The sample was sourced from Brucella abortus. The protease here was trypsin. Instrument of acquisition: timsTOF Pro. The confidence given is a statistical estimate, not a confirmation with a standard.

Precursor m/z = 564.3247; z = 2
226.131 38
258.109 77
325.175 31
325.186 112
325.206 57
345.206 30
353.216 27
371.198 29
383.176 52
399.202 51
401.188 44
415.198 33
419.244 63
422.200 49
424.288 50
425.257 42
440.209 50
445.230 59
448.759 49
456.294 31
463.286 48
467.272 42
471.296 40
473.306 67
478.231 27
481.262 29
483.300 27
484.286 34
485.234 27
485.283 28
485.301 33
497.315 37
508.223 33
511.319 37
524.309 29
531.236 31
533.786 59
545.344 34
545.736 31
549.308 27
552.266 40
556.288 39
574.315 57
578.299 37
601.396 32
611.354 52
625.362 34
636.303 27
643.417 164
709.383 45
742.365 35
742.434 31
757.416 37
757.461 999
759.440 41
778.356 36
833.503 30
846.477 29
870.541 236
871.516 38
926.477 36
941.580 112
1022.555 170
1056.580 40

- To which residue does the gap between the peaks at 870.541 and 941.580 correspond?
  The separation is 71.039, consistent with alanine (A) at residue mass 71.037.

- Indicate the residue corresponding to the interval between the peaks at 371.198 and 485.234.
  Gap: 114.036 | Match: asparagine (N) | Residue mass: 114.043

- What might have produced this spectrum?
  ADAINGINLVK
Match probability: 99%
Not ruled out: nothing close

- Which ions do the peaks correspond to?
  y7 757.461, y8 870.541, y6 643.417, y9 941.580, b3 258.109, y4 473.306, int(NGIN) 399.202, y9 2+ 471.296, b4 371.198, b5 485.234